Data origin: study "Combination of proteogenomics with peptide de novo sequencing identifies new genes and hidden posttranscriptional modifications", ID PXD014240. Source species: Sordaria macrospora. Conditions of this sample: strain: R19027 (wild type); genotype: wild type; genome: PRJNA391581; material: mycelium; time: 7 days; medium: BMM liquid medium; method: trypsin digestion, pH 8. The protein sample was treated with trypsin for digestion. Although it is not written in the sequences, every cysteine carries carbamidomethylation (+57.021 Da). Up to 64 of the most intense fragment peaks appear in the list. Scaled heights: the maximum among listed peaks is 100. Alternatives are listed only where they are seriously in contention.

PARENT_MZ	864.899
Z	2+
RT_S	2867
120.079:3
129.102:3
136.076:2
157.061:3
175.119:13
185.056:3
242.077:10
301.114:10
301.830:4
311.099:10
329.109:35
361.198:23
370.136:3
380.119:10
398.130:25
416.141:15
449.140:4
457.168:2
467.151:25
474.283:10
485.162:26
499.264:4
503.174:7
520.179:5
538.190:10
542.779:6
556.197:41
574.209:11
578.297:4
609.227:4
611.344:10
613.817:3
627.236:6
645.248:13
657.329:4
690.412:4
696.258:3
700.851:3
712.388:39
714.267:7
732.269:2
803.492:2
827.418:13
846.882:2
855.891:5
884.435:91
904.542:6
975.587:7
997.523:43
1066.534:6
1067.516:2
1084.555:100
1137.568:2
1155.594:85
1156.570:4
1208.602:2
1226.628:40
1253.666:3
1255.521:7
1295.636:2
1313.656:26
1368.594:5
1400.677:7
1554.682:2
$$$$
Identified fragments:
  175.119 y1 +R
  361.198 y2 +W
  474.283 y3 +I
  611.344 y4 +H
  712.388 y5 +T
  827.418 y6 +D
  884.435 y7 +G
  997.523 y8 +L
  499.264 y8++
  1084.555 y9 +S
  542.779 y9++
  1155.594 y10 +A
  578.297 y10++
  1226.628 y11 +A
  613.817 y11++
  1313.656 y12 +S
  657.329 y12++
  1400.677 y13 +S
  700.851 y13++
  185.056 b2 +SN[-17.0265]
  242.077 b3 +G
  329.109 b4 +S
  416.141 b5 +S
  503.174 b6 +S
  574.209 b7 +A
  645.248 b8 +A
  1255.521 b14
  1368.594 b15 +I
  1554.682 b16 +W
  1066.534 y9-H2O
  1067.516 y9-NH3
  1137.568 y10-H2O
  1295.636 y12-H2O
  311.099 b4-H2O
  398.130 b5-H2O
  485.162 b6-H2O
  556.197 b7-H2O
  627.236 b8-H2O
  714.267 b9-H2O
  157.061 a2
  301.114 a4
  855.891 precursor-H2O++
Candidates:
#1 SN[-17.0265]GSSSAASLGDTHIWR	medium, 70%